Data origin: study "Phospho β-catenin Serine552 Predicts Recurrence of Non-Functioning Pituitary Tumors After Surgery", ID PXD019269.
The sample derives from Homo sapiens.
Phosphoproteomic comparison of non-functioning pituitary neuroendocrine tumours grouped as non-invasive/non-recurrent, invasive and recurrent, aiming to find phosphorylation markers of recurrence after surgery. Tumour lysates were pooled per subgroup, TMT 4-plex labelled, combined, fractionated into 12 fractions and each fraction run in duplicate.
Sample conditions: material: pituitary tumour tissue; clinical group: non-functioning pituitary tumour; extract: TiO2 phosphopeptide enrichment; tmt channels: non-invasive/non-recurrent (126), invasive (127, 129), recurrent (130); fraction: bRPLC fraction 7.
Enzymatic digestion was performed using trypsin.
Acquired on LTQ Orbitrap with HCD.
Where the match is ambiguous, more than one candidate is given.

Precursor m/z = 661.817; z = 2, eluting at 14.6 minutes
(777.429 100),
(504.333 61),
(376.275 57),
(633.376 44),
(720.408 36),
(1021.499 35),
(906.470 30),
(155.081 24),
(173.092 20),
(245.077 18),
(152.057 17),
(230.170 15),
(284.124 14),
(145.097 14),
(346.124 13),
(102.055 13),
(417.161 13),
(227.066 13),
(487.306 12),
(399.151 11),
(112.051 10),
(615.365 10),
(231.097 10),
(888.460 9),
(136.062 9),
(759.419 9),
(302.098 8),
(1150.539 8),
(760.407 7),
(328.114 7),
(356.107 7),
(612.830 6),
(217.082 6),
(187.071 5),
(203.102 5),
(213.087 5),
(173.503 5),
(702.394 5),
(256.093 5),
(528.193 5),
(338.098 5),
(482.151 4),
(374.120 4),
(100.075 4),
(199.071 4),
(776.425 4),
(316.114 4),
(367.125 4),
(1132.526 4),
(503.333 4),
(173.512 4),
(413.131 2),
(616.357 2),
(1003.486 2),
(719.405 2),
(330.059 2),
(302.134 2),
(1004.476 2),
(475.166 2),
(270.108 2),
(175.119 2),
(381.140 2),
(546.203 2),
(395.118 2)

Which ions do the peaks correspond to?
y1 +K(tmt) = 376.275; y2 +Q = 504.333; y3 +E = 633.376; y4 +S = 720.408; y5 +G = 777.429; y6 +E = 906.470; y7 +D = 1021.499; y8 +E = 1150.539; b2 +AT = 173.092; b3 +E = 302.134; b4 +D = 417.161; b5 +E = 546.203; y2-17 = 487.306; y3-18 = 615.365; y4-18 = 702.394; y5-18 = 759.419; y5-17 = 760.407; y6-18 = 888.460; y7-18 = 1003.486; y7-17 = 1004.476; y8-18 = 1132.526; b2-18 = 155.081; b3-18 = 284.124; b4-18 = 399.151; b5-18 = 528.193; a2 = 145.097; int EG = 187.071; int SE-18 = 199.071; int TE-28 = 203.102; int TE-18 = 213.087; int SE = 217.082; int ED-18 = 227.066; int TE = 231.097; int ED = 245.077; int DEG = 302.098; int TED-18 = 328.114; int TED = 346.124; int EDE-18 = 356.107; int EDE = 374.120; int TEDE = 475.166; Imm-E = 102.055; intact tag = 230.170

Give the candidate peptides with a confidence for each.
- ATEDEGSEQK(tmt)	0.99